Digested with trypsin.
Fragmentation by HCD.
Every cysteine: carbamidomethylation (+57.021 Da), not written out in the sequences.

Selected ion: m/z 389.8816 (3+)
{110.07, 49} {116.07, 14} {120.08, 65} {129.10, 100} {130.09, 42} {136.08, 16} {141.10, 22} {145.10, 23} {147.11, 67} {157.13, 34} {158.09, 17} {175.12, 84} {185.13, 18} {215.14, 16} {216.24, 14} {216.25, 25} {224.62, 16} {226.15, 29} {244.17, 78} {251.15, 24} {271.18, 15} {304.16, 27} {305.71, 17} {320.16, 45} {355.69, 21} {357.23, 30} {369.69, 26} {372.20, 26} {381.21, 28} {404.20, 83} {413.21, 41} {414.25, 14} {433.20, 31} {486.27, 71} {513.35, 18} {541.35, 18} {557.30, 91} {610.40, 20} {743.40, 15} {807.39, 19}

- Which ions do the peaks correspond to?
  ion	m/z
y_1+	147.11
y_2+	244.17
b_5++	320.16
b_6++	369.69
b_7++	413.21
y_1-H2O+	129.10
y_1-NH3+	130.09
y_2-H2O+	226.15
b_7-H2O+	807.39
b_7-H2O++	404.20
imm H	110.07

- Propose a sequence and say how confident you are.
  HRTPM(+15.99)VSVPK
Probability correct: 99%